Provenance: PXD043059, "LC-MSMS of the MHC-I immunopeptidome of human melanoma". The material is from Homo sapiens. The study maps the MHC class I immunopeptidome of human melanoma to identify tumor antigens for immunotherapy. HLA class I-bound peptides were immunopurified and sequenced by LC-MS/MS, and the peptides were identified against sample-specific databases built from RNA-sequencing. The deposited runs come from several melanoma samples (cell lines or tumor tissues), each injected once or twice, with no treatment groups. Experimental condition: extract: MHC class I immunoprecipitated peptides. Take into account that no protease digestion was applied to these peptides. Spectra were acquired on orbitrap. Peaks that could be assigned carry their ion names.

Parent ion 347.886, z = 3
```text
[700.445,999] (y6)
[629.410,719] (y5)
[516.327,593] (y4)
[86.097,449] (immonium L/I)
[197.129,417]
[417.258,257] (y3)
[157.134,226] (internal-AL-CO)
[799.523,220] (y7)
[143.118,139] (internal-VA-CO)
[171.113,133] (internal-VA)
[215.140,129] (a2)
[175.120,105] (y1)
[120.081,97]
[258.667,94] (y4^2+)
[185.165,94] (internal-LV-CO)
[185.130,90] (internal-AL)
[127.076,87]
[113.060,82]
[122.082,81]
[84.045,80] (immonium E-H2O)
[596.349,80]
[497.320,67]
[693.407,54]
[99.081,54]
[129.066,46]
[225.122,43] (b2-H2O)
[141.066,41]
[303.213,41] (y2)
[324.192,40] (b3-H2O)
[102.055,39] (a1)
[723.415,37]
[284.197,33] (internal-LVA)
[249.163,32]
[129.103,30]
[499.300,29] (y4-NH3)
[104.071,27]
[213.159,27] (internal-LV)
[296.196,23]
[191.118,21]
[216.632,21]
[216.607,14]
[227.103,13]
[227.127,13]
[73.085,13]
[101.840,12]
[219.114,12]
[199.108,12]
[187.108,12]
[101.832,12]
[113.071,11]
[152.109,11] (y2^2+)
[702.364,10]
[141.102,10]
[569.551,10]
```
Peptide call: ELVALVNKR
Probability: 0.99
Competing matches: none
Modified residues: none
Elemental formula: C46H84N14O13
Calculated mass: 1040.6342 Da
Intensity explained: 76%
Cleavages seen: 7 of 8
Source protein: EH domain-binding protein 1 (EHBP1, Q8NDI1)
Taxon: Homo sapiens